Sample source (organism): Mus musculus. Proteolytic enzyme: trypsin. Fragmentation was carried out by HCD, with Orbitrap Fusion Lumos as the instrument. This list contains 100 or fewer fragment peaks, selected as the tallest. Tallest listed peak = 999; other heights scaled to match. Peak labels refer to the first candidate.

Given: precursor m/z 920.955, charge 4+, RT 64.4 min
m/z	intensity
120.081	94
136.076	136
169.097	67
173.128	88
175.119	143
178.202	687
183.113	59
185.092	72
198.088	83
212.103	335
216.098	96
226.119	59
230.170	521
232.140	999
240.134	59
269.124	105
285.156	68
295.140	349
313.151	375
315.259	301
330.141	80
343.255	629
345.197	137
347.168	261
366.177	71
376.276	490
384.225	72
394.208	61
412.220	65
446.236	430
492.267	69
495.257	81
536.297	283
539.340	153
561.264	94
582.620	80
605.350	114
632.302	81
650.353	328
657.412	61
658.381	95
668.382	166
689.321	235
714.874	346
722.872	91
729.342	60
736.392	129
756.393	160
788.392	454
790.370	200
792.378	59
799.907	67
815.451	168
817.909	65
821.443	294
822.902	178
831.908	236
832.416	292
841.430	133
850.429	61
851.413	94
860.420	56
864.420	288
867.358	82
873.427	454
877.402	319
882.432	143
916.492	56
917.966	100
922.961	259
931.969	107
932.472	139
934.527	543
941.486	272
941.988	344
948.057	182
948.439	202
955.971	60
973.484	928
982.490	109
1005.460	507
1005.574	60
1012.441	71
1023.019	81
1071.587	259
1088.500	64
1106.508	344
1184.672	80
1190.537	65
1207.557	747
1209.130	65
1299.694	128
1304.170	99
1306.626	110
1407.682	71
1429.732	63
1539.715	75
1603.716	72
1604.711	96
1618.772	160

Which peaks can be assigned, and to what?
{"136.08": "Y immonium", "175.12": "y1", "198.09": "int(NT-H2O)", "212.10": "int(PN)", "216.10": "int(NT)", "230.17": "tag ion", "232.14": "y2", "295.14": "int(PNT-H2O)", "313.15": "int(PNT)", "315.26": "a1", "330.14": "y3-NH3", "343.26": "b1", "347.17": "y3", "366.18": "int(HLD)", "412.22": "int(TVPN)", "446.24": "y4", "536.30": "b7(2+)", "561.26": "y5", "632.30": "y6", "650.35": "b9(2+)", "658.38": "b4", "689.32": "y7", "714.87": "b10(2+)", "729.34": "int(PMSYIH)", "788.39": "b11(2+)", "790.37": "y8", "821.44": "b5", "822.90": "b12-H2O(2+)", "831.91": "b12(2+)", "832.42": "b12(2+) iso1", "873.43": "b13-H2O(2+)", "877.40": "y9", "882.43": "b13(2+)", "922.96": "b14-H2O(2+)", "931.97": "b14(2+)", "932.47": "b14(2+) iso1", "934.53": "b6", "948.44": "y10", "973.48": "b15-H2O(2+)", "982.49": "b15(2+)", "1005.46": "y11", "1023.02": "b16-H2O(2+)", "1071.59": "b7", "1088.50": "y12-H2O", "1106.51": "y12", "1184.67": "b8", "1190.54": "y13-NH3", "1207.56": "y13", "1299.69": "b9", "1306.63": "y14", "1407.68": "y15", "1618.77": "y17"}

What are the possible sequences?
[+229.1629]-IPMSYIHLDEM[+15.9949]STVTVPNTVTTGASTGADVN[+0.9840]GR, probability 98%